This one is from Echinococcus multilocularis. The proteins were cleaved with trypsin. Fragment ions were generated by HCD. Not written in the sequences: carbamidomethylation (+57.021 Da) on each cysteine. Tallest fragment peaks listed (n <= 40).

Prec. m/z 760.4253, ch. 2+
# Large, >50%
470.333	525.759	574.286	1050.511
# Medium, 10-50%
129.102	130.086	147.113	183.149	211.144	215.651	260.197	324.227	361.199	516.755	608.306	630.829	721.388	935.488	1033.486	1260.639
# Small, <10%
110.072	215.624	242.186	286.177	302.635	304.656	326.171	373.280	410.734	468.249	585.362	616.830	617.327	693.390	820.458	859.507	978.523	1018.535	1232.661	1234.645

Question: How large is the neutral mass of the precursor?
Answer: The calculation (m/z − 1.00728) × 2 returns 1518.836 Da.

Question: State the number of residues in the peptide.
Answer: 12 residues.

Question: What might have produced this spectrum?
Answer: RQWHLVDDPLLK
Certainty: high

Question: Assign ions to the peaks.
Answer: immonium H (110.072), y1-H2O (129.102), y1-NH3 (130.086), y1 (147.113), int(PL-CO) (183.149), int(PL) (211.144), y2-H2O (242.186), y2 (260.197), int(PLL) (324.227), int(DPL) (326.171), y3 (373.280), b6++ (410.734), b7++ (468.249), y4 (470.333), b8-H2O++ (516.755), b8++ (525.759), b9++ (574.286), y5 (585.362), b4 (608.306), b10++ (630.829), a5 (693.390), b5 (721.388), b6 (820.458), b7 (935.488), b8-NH3 (1033.486), b8 (1050.511), a10 (1232.661), b10 (1260.639)

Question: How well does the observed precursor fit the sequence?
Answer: +3.5 ppm, based on a calculated m/z of 760.4226.

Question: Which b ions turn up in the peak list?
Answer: b4, b5, b6, b7, b8, b9 and b10.

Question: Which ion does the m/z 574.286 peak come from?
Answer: The ion observed at m/z 574.286 is b9++. It represents the first 9 residues (RQWHLVDDP), charge 2+.

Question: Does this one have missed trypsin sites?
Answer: The count is 1, after R1.